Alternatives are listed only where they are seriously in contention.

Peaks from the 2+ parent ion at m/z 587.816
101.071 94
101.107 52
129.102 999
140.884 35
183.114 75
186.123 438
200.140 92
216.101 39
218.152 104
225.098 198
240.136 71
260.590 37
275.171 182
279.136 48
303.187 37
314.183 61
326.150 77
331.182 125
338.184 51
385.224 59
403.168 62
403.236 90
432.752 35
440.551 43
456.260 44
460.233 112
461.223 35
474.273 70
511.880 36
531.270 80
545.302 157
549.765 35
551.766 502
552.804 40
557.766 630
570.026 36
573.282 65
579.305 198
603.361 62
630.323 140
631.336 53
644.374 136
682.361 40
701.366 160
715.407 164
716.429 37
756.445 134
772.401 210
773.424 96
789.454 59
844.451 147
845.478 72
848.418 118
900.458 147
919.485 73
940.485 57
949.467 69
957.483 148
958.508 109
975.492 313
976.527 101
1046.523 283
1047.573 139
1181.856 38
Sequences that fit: {"KAMEAVAAQGKA": 0.99}
Elemental formula: C49H87N15O16S
Calculated monoisotopic mass: 1173.6176 Da
Matched intensity: 39%
Bonds covered: 10 of 11
Neutral mass: 1173.617 Da
Order not shown by the fragments: K11-A12
Annotated peaks: 218.152 = y2 | 275.171 = y3 | 403.236 = y4 | 474.273 = y5 | 545.302 = y6 | 644.374 = y7 | 715.407 = y8 | 844.451 = y9 | 975.492 = y10 | 1046.523 = y11 | 200.140 = b2 | 331.182 = b3 | 630.323 = b6 | 701.366 = b7 | 772.401 = b8 | 900.458 = b9 | 957.483 = b10 | 183.114 = b2-NH3 | 101.107 = a1 | 303.187 = a3 | 579.305 = precursor-NH3++ | 314.183 = int. QGK | 403.168 = int. AMEA | 101.071 = imm(Q)

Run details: Species sampled: Homo sapiens. MS/MS fragmentation: HCD.